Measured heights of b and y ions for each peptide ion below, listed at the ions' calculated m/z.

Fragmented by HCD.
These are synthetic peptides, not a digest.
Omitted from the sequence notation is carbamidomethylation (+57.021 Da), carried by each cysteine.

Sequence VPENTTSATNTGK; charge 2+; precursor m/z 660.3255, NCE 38
moz 147.113; height 0.24; ann y1
moz 197.128; height 0.41; ann b2
moz 204.134; height 0.59; ann y2
moz 305.182; height 0.52; ann y3
moz 326.171; height 0.13; ann b3
moz 419.225; height 0.44; ann y4
moz 520.273; height 0.66; ann y5
moz 591.310; height 0.42; ann y6
moz 610.791; height 0.79; ann y12^2+
moz 642.309; height 0.02; ann b6
moz 678.342; height 0.88; ann y7
moz 779.389; height 0.84; ann y8
moz 880.437; height 0.56; ann y9
moz 994.480; height 1.00; ann y10
moz 1123.523; height 0.71; ann y11
moz 1220.575; height 0.09; ann y12

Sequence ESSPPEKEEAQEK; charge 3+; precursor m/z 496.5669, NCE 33
moz 147.113; height 0.06; ann y1
moz 217.082; height 0.02; ann b2
moz 238.129; height 0.01; ann y4^2+
moz 276.155; height 0.05; ann y2
moz 304.114; height 0.01; ann b3
moz 378.182; height 0.01; ann b7^2+
moz 404.214; height 0.02; ann y3
moz 431.219; height 0.07; ann y7^2+
moz 475.251; height 0.10; ann y4
moz 495.741; height 0.04; ann y8^2+
moz 498.219; height 0.01; ann b5
moz 544.267; height 1.00; ann y9^2+
moz 592.793; height 0.77; ann y10^2+
moz 604.294; height 0.08; ann y5
moz 636.309; height 0.11; ann y11^2+
moz 679.825; height 0.02; ann y12^2+
moz 733.336; height 0.09; ann y6
moz 861.431; height 0.09; ann y7
moz 990.474; height 0.04; ann y8
moz 1087.527; height 0.08; ann y9
moz 1184.579; height 0.01; ann y10

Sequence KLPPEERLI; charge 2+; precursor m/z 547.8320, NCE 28
moz 132.102; height 0.01; ann y1
moz 242.186; height 0.05; ann b2
moz 339.239; height 0.01; ann b3
moz 378.716; height 0.04; ann y6^2+
moz 401.287; height 0.01; ann y3
moz 425.743; height 0.01; ann b7^2+
moz 427.243; height 1.00; ann y7^2+
moz 482.285; height 0.01; ann b8^2+
moz 483.785; height 0.02; ann y8^2+
moz 530.330; height 0.01; ann y4
moz 565.334; height 0.01; ann b5
moz 659.372; height 0.01; ann y5
moz 756.425; height 0.07; ann y6
moz 853.478; height 0.22; ann y7
moz 966.562; height 0.03; ann y8

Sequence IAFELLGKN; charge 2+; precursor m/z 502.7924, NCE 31
moz 133.061; height 0.22; ann y1
moz 185.128; height 0.89; ann b2
moz 261.156; height 0.27; ann y2
moz 318.177; height 0.78; ann y3
moz 332.197; height 0.12; ann b3
moz 410.732; height 0.06; ann y7^2+
moz 431.261; height 0.58; ann y4
moz 461.239; height 0.41; ann b4
moz 544.345; height 0.68; ann y5
moz 574.324; height 0.17; ann b5
moz 673.388; height 0.46; ann y6
moz 687.408; height 0.01; ann b6
moz 744.429; height 0.01; ann b7
moz 820.456; height 1.00; ann y7
moz 891.493; height 0.71; ann y8

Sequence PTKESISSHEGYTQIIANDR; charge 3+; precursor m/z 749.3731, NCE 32
moz 175.119; height 0.64; ann y1
moz 199.108; height 0.36; ann b2
moz 327.203; height 0.24; ann b3
moz 475.226; height 0.69; ann y4
moz 547.285; height 0.32; ann y9^2+
moz 548.767; height 0.30; ann b10^2+
moz 577.278; height 0.25; ann b11^2+
moz 588.310; height 1.00; ann y5
moz 701.394; height 0.65; ann y6
moz 709.333; height 0.22; ann b13^2+
moz 752.363; height 0.21; ann y13^2+
moz 773.363; height 0.31; ann b14^2+
moz 795.879; height 0.31; ann y14^2+
moz 829.453; height 0.22; ann y7
moz 830.425; height 0.27; ann b8
moz 930.500; height 0.65; ann y8
moz 960.458; height 0.20; ann y17^2+
moz 1024.506; height 0.39; ann y18^2+
moz 1075.030; height 0.32; ann y19^2+
moz 1093.564; height 0.20; ann y9
moz 1150.585; height 0.98; ann y10
moz 1279.628; height 0.60; ann y11

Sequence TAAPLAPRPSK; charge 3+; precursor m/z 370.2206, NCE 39
moz 147.113; height 0.23; ann y1
moz 173.092; height 0.78; ann b2
moz 234.145; height 0.06; ann y2
moz 244.129; height 0.04; ann b3
moz 292.679; height 0.08; ann y5^2+
moz 328.198; height 0.03; ann y6^2+
moz 331.198; height 0.25; ann y3
moz 433.266; height 0.08; ann y8^2+
moz 487.299; height 0.07; ann y4
moz 584.352; height 0.92; ann y5
moz 655.389; height 1.00; ann y6
moz 768.473; height 0.79; ann y7
moz 865.525; height 0.11; ann y8

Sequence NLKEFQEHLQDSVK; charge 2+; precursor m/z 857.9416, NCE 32
moz 147.113; height 0.50; ann y1
moz 228.134; height 0.16; ann b2
moz 333.213; height 0.38; ann y3
moz 356.229; height 0.07; ann b3
moz 448.240; height 0.15; ann y4
moz 485.272; height 0.55; ann b4
moz 576.299; height 0.39; ann y5
moz 632.340; height 0.12; ann b5
moz 680.331; height 0.08; ann y11^2+
moz 689.383; height 0.31; ann y6
moz 735.355; height 0.13; ann b12^2+
moz 744.378; height 1.00; ann y12^2+
moz 760.399; height 0.10; ann b6
moz 800.920; height 0.26; ann y13^2+
moz 826.442; height 0.68; ann y7
moz 955.484; height 0.47; ann y8
moz 1026.500; height 0.12; ann b8
moz 1083.543; height 0.33; ann y9
moz 1139.584; height 0.15; ann b9
moz 1230.611; height 0.87; ann y10
moz 1359.654; height 0.93; ann y11
moz 1382.670; height 0.17; ann b11
moz 1487.749; height 0.38; ann y12

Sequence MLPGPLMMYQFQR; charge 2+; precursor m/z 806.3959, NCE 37
moz 175.119; height 0.47; ann y1
moz 578.305; height 0.26; ann y4
moz 741.368; height 0.37; ann y5
moz 872.408; height 1.00; ann y6
moz 1003.449; height 0.99; ann y7
moz 1116.533; height 0.41; ann y8
moz 1213.586; height 0.18; ann y9
moz 1270.607; height 0.41; ann y10
moz 1367.660; height 0.29; ann y11

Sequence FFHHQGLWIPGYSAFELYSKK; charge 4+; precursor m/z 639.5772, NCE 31
moz 147.113; height 0.09; ann y1
moz 275.208; height 0.04; ann y2
moz 285.135; height 0.02; ann b4^2+
moz 295.144; height 0.06; ann b2
moz 319.697; height 0.02; ann y5^2+
moz 362.240; height 0.07; ann y3
moz 377.675; height 0.05; ann b6^2+
moz 432.203; height 0.03; ann b3
moz 434.217; height 0.10; ann b7^2+
moz 457.753; height 0.03; ann y7^2+
moz 463.906; height 0.16; ann y12^3+
moz 525.303; height 0.11; ann y4
moz 527.256; height 0.42; ann b8^2+
moz 536.787; height 0.03; ann y9^2+
moz 569.262; height 0.03; ann b4
moz 583.798; height 0.14; ann b9^2+
moz 618.319; height 0.07; ann y10^2+
moz 638.387; height 0.10; ann y5
moz 646.830; height 0.07; ann y11^2+
moz 660.835; height 0.08; ann b11^2+
moz 695.356; height 1.00; ann y12^2+
moz 697.320; height 0.05; ann b5
moz 742.367; height 0.05; ann b12^2+
moz 751.898; height 0.06; ann y13^2+
moz 754.342; height 0.06; ann b6
moz 767.430; height 0.15; ann y6
moz 867.426; height 0.19; ann b7
moz 914.498; height 0.12; ann y7
moz 985.535; height 0.09; ann y8
moz 1053.505; height 0.14; ann b8
moz 1072.567; height 0.08; ann y9
moz 1166.589; height 0.12; ann b9
moz 1389.705; height 0.04; ann y12

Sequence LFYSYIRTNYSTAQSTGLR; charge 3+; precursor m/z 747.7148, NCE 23
moz 175.119; height 0.04; ann y1
moz 261.160; height 0.48; ann b2
moz 345.224; height 0.02; ann y3
moz 366.704; height 0.03; ann y7^2+
moz 417.227; height 0.02; ann y8^2+
moz 424.223; height 0.07; ann b3
moz 446.272; height 0.03; ann y4
moz 511.255; height 0.04; ann b4
moz 533.304; height 0.11; ann y5
moz 542.275; height 0.03; ann y10^2+
moz 579.801; height 0.03; ann b9^2+
moz 661.363; height 0.21; ann y6
moz 674.318; height 0.04; ann b5
moz 704.848; height 0.04; ann b11^2+
moz 727.871; height 0.10; ann y13^2+
moz 732.400; height 0.12; ann y7
moz 755.372; height 0.03; ann b12^2+
moz 784.413; height 0.20; ann y14^2+
moz 865.945; height 0.16; ann y15^2+
moz 898.436; height 0.04; ann b15^2+
moz 909.461; height 0.41; ann y16^2+
moz 920.480; height 0.08; ann y9
moz 943.504; height 0.03; ann b7
moz 990.992; height 1.00; ann y17^2+
moz 1064.526; height 0.11; ann y18^2+
moz 1321.658; height 0.03; ann b10